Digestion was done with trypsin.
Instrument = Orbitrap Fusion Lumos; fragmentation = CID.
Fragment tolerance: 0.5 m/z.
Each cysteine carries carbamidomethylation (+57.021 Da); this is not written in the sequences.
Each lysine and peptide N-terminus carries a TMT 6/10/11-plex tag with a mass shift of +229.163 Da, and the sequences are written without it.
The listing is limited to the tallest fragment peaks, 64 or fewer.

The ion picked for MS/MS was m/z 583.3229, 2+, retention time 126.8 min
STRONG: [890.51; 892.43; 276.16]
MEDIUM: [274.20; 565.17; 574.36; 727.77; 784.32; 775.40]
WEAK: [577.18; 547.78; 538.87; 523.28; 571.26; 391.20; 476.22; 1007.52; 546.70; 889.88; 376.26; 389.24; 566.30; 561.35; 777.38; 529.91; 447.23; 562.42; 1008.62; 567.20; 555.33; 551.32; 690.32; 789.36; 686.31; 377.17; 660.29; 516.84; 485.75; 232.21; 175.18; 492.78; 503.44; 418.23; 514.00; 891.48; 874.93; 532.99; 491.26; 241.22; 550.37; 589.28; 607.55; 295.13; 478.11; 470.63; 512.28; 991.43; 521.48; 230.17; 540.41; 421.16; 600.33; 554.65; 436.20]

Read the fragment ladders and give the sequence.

Neutral precursor mass: 1164.631 Da, from m/z 583.3229 at charge 2+.

From the C-terminus, the y series, with water plus one proton (19.018) as its origin:
y1 175.18: +156.16 = R
y2 276.16: +100.98 = T
y3 391.20: +115.04 = D
y? 577.18: +185.98 = possibly W, or A + D, or E + G, or S + V (order not shown)
y? 690.32: +113.14 = L/I
y? 789.36: +99.04 = V
Last y ion to MH+: 376.28 = F with the terminal +229.16

b series | from N-terminus | start H+ (1.007):
b1 377.17: +376.16 = F with the terminal +229.16
b2 476.22: +99.05 = V
b3 589.28: +113.06 = L/I
b? 775.40: +186.12 = possibly W, or A + D, or E + G, or S + V (order not shown)
b? 890.51: +115.11 = D
b? 991.43: +100.92 = T
How far from the last b ion to MH+ minus water? 156.20 = R

These steps get as far as FVL(186.12 Da)DTR, leaving the gaps open. I and L are not distinguished.

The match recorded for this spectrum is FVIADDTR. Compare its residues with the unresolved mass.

- AD: calculated 186.064, observed 186.12
The peptide's calculated mass is 1164.634 Da.

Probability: 0.99
Fragment matches:
175.18	y1
276.16	y2
377.17	b1
391.20	y3
476.22	b2
561.35	a3
571.26	b3-H2O
574.36	precursor-H2O++
577.18	y5
589.28	b3
690.32	y6
775.40	b5
789.36	y7
890.51	b6
891.48	b6 iso1
991.43	b7